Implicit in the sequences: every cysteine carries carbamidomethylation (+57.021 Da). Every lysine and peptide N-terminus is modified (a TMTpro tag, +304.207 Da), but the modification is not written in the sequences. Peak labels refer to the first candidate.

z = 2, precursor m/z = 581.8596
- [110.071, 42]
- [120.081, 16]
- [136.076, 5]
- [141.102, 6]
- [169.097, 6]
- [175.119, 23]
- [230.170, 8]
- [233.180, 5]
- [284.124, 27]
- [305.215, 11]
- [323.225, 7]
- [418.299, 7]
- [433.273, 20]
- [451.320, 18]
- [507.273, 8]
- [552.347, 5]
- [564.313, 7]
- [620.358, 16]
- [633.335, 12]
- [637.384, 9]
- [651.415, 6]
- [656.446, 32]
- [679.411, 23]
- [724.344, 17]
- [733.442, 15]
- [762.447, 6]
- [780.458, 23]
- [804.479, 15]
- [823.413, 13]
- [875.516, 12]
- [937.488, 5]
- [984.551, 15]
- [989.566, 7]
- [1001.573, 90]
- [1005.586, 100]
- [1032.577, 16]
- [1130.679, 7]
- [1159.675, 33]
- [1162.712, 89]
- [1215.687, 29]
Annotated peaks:
175.12,y1
656.45,y6
507.27,b2
620.36,b3
733.44,b4
804.48,b5
875.52,b6
1162.71,precursor
305.22,cleaved tag
Top candidate: SDLLAAIR
Match confidence: 90%
Other possibilities: none
Elemental formula: C45[13C]7H92N12[15N]2O15; Error: +0.4 ppm; Share of listed intensity explained: 27%; Cleavages seen: 6 of 7; Species: Rattus norvegicus; Order taken from the database: S1-D2

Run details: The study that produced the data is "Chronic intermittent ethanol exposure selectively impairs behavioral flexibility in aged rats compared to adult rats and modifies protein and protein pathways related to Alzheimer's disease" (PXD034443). The sample comes from Rattus norvegicus. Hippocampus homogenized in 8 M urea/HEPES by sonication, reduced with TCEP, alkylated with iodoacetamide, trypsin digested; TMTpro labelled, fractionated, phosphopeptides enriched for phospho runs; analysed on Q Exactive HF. The sample was digested using trypsin. Spectrometer: Q Exactive HF.